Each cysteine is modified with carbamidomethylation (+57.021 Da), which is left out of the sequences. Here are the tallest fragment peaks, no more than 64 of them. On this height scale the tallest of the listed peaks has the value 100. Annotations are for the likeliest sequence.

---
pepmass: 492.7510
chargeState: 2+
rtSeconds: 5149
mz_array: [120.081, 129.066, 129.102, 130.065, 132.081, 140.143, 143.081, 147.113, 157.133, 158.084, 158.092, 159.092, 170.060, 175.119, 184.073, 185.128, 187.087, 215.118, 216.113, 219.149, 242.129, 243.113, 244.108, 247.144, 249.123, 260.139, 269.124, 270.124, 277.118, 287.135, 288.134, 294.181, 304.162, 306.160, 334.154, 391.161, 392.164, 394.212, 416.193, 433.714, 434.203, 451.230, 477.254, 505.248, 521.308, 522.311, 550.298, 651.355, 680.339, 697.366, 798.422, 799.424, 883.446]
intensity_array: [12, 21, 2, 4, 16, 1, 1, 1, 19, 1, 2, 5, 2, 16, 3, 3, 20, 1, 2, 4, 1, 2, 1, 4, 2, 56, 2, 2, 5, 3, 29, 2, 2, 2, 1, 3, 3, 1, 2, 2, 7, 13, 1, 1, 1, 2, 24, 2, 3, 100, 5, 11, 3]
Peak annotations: [(175.119, "y1 +R"), (304.162, "y2 +E"), (451.230, "y3 +F"), (550.298, "y4 +V"), (697.366, "y5 +F"), (883.446, "y6 +W"), (288.134, "b2 +TW"), (158.092, "y1-NH3"), (287.135, "y2-NH3"), (434.203, "y3-NH3"), (680.339, "y5-NH3"), (433.714, "y6-NH3^2"), (270.124, "b2-H2O"), (260.139, "a2"), (219.149, "int(FV-CO)"), (247.144, "int(FV)"), (249.123, "int(FE-CO)"), (277.118, "int(FE)"), (306.160, "int(WF-CO)"), (334.154, "int(WF)"), (394.212, "int(FVF)"), (120.081, "imm F"), (159.092, "imm W")]
Assignment: TWFVFER [0.99]
Mods: none
Elemental formula: C49H65N11O11
Calculated mass: 983.4865 Da
Precursor error: +1.0 ppm
Share of listed intensity explained: 69%
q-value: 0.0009
Protein match: Tetratricopeptide repeat-containing domain (A0A0F7SI76)
Order not fixed by the main ion series: none

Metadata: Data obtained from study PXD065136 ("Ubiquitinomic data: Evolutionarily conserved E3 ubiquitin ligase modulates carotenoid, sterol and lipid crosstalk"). Sample: Phaffia rhodozyma. The sample: strain: CBS 6938; genotype: wild type; material: cells; time: 12 h culture; extract: K-ε-GG ubiquitin remnant peptide enrichment. Peptides were produced with trypsin as the protease. MS/MS on Q Exactive HF-X, fragmentation by HCD.